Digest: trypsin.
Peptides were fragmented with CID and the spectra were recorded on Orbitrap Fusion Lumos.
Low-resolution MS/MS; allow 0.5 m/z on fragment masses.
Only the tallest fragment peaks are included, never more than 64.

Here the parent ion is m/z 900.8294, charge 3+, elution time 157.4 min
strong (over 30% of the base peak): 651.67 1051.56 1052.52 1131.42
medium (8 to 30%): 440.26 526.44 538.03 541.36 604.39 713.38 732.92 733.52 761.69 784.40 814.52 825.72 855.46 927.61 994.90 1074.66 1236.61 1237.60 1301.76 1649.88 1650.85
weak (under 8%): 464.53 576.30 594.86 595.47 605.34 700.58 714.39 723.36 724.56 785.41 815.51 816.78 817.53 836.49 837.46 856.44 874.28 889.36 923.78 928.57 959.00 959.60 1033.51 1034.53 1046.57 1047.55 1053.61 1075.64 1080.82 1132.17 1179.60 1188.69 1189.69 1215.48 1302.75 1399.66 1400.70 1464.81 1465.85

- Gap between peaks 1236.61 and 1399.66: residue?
  The two peaks differ by 163.05; this matches tyrosine (Y), residue mass 163.06.

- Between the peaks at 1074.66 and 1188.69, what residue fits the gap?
  Gap of 114.03 observed, consistent with residue mass 114.04 for asparagine (N).

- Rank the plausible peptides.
  1) [TMT6plex]-NFLPILFNLYGQPVAAGDTPAPR (confidence 0.99)

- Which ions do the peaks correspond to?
  440.26 -> y4; 526.44 -> y11++; 538.03 -> b7++; 541.36 -> y5; 576.30 -> a3; 604.39 -> b3; 605.34 -> b3 M+1; 651.67 -> b9++; 700.58 -> y14++; 713.38 -> y7; 714.39 -> y7 M+1; 732.92 -> b10++; 761.69 -> b11++; 784.40 -> y8; 785.41 -> y8 M+1; 814.52 -> b5; 815.51 -> b5 M+1; 825.72 -> b12++; 855.46 -> y9; 856.44 -> y9 M+1; 923.78 -> b14++; 927.61 -> b6; 928.57 -> b6 M+1; 959.00 -> b15++; 994.90 -> b16++; 1033.51 -> y11-H2O; 1051.56 -> y11; 1052.52 -> y11 M+1; 1074.66 -> b7; 1075.64 -> b7 M+1; 1080.82 -> b18++; 1131.42 -> b19++; 1188.69 -> b8; 1189.69 -> b8 M+1; 1236.61 -> y13; 1237.60 -> y13 M+1; 1301.76 -> b9; 1302.75 -> b9 M+1; 1399.66 -> y14; 1400.70 -> y14 M+1; 1464.81 -> b10; 1465.85 -> b10 M+1; 1649.88 -> b12

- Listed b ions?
  b3, b5, b6, b7, b8, b9, b10, b11, b12, b14, b15, b16, b18 and b19.

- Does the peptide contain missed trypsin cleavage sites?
  None were missed.